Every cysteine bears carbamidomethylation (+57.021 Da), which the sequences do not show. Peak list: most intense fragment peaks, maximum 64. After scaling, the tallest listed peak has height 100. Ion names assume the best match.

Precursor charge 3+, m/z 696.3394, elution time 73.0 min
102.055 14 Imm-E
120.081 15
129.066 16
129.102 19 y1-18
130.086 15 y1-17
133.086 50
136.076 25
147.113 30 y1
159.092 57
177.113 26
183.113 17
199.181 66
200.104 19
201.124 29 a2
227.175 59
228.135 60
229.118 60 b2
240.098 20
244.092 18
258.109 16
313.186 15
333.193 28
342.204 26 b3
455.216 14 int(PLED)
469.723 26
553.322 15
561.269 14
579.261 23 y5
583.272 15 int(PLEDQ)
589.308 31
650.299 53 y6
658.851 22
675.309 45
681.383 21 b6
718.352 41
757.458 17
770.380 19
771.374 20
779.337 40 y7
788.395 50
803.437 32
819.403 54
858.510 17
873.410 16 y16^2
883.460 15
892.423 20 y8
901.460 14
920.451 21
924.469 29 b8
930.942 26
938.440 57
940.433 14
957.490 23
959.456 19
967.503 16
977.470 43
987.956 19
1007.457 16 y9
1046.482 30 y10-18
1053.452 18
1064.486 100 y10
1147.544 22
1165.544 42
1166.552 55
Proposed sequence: VELPLEDQVGDLEASSEEK
How sure: very strong, 99%
Calculated monoisotopic mass: 2085.9954 Da
Intensity explained: 30%
Protein's organism: Rattus norvegicus
Precursor neutral mass: 2085.996 Da
Order not shown by the fragments: V1-E2, P4-E6, D7-Q8, S15-E18

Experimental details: The sample was prepared from Rattus norvegicus. Conditions of this sample: strain: Sprague-Dawley; material: primary hippocampal neurons; extract: streptavidin pull-down of biotinylated proteins. Cleavage enzyme: trypsin. The experiment used HCD for fragmentation.